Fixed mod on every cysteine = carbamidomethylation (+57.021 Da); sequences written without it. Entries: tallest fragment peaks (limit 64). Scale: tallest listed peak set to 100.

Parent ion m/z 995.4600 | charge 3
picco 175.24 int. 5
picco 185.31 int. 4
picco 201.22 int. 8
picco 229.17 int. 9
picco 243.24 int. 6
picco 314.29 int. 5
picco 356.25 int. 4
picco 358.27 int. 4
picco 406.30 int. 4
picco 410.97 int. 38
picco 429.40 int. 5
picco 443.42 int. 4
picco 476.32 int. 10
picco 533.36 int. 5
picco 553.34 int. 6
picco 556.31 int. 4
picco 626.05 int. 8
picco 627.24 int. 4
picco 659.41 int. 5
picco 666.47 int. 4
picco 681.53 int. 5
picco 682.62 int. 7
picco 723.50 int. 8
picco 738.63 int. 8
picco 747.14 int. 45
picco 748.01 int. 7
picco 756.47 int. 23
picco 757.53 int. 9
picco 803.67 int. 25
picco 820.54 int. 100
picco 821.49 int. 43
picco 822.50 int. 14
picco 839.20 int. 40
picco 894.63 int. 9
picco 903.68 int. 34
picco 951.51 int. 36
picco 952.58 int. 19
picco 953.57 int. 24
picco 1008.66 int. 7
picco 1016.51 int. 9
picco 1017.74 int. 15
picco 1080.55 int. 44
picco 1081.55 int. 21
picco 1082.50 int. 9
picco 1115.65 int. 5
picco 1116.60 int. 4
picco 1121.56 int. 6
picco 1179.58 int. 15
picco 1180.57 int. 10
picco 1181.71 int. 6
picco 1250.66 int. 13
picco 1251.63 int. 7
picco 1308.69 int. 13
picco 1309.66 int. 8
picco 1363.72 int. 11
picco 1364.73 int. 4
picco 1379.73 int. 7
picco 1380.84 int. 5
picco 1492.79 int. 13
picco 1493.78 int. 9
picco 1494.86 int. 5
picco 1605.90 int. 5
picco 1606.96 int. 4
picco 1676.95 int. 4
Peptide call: DMSQADFGRLELELAEVEMPGLM(ox)ACR [confident, 99%]
Chemical formula: C124H202N34O43S4
Calculated monoisotopic mass: 2983.3548 Da
Precursor mass error: +1.1 ppm
Intensity explained: 77%
Bond coverage: 15 of 25
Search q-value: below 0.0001
Matched peaks: 175.24 -> y1, 229.17 -> b2-H2O, 406.30 -> y3, 410.97 -> y7++, 476.32 -> y8++, 533.36 -> b5, 553.34 -> y4, 626.05 -> b11++, 666.47 -> y5, 682.62 -> b12++, 723.50 -> y6, 747.14 -> y13++ or b13++, 803.67 -> b14++, 820.54 -> y7, 821.49 -> y7 13C, 839.20 -> b15++, 894.63 -> b16-H2O++, 903.68 -> b16++, 951.51 -> y8, 952.58 -> y8 13C, 1017.74 -> b18++, 1080.55 -> y9, 1081.55 -> y9 13C, 1121.56 -> b10, 1179.58 -> y10, 1180.57 -> y10 13C, 1250.66 -> b11, 1251.63 -> b11 13C, 1308.69 -> y11, 1309.66 -> y11 13C, 1363.72 -> b12, 1364.73 -> b12 13C, 1379.73 -> y12, 1380.84 -> y12 13C, 1492.79 -> y13 or b13, 1605.90 -> b14, 1606.96 -> b14 13C, 1676.95 -> b15

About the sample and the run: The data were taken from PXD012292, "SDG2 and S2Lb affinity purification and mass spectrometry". Origin (species): Arabidopsis thaliana. Anti-GFP or anti-MYC trap immunoprecipitation from 10-day-old seedlings in modified RIPA buffer; single SDS-PAGE gel slice, in-gel trypsin/LysC digestion; nanoLC C18 100-min gradient on Orbitrap Fusion, HCD MS/MS in ion trap. Sample details: material: seedlings; time: 10 days old. Proteins were subjected to digestion with trypsin. The instrument was Orbitrap Fusion. Fragment tolerance: 0.5 m/z.